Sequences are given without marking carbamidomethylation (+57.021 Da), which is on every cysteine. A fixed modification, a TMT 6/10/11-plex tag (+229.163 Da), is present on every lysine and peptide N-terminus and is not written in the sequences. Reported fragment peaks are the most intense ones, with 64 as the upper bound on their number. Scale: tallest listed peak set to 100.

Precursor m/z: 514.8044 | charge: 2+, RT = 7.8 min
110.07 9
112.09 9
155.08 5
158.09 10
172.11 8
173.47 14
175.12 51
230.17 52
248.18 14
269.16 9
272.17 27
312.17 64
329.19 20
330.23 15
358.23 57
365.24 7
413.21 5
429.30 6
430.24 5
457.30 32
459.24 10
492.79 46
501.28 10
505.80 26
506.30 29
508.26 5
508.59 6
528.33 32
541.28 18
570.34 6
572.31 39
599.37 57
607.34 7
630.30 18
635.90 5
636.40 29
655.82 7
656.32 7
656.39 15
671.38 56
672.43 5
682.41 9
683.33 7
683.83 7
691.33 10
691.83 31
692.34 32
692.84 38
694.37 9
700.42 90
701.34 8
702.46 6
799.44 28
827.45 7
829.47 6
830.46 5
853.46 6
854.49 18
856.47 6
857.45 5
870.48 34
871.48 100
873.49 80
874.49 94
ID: QVAATPGR (near certain, 99%)
Mods: only the fixed ones
Cleavages seen: 6 of 7
Source protein: Uncharacterized protein (CTHT_0051490, G0SDE4)
Organism: Chaetomium thermophilum
Stretches of unproven order: P6-G7
Peak assignments:
| m/z | ion |
|---|---|
| 112.09 | R-NH3 immonium |
| 155.08 | internal PG |
| 158.09 | y1-NH3 |
| 175.12 | y1 |
| 230.17 | tag ion |
| 312.17 | y3-NH3 |
| 329.19 | y3 |
| 330.23 | a1 |
| 358.23 | b1 |
| 413.21 | y4-NH3 |
| 429.30 | a2 |
| 430.24 | y4 |
| 457.30 | b2 |
| 501.28 | y5 |
| 505.80 | p-H2O^2+ |
| 506.30 | p-NH3^2+ |
| 528.33 | b3 |
| 572.31 | y6 |
| 599.37 | b4 |
| 671.38 | y7 |
| 682.41 | b5-H2O |
| 700.42 | b5 |
| 854.49 | b7 |

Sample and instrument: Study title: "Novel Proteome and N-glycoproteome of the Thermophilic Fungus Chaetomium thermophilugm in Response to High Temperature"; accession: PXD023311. The sample originates from Thermochaetoides thermophila. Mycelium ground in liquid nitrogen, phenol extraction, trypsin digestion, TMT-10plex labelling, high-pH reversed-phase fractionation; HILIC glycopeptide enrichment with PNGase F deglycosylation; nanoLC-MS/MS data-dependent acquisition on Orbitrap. The sample: strain: CGMCC 3.17990; material: mycelium; medium: CCM medium; time: 3 days growth; temperature: 30, 50 and 55 °C mixed in one TMT set; fraction: 10. Digested with trypsin. Spectra from Q Exactive Plus, fragmentation method HCD.